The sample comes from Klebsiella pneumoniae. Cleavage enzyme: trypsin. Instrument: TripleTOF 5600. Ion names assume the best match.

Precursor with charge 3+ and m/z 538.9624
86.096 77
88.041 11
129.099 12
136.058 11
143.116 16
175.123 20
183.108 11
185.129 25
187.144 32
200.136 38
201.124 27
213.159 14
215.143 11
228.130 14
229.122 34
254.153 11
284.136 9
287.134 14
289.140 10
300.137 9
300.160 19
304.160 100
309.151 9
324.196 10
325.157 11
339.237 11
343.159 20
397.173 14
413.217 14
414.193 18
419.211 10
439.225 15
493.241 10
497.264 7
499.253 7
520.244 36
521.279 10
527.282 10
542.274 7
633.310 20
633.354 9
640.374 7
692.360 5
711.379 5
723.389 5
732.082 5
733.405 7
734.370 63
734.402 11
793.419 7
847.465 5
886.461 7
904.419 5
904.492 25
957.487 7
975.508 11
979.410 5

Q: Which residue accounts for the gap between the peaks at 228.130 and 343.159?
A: The gap equals 115.029 and corresponds to aspartate (D), which has a residue mass of 115.027.

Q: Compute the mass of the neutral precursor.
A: Using (m/z − 1.00728) × 3, the mass is 1613.865 Da.

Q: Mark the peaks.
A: 304.16 y2; 86.10 imm L/I; 734.37 y6; 200.14 a2; 520.24 y4; 185.13 internal-LA; 343.16 b3; 633.31 y5; 439.23 b4-17; 228.13 b2; 287.13 y2-17; 975.51 y9; 527.28 b5; 640.37 b6; 886.46 y8-18; 957.49 y9-18; 847.47 y7

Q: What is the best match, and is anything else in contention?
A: NIDLALAGITITDER
Match confidence: secure

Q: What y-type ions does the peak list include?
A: y2, y4, y5, y6, y7 and y9.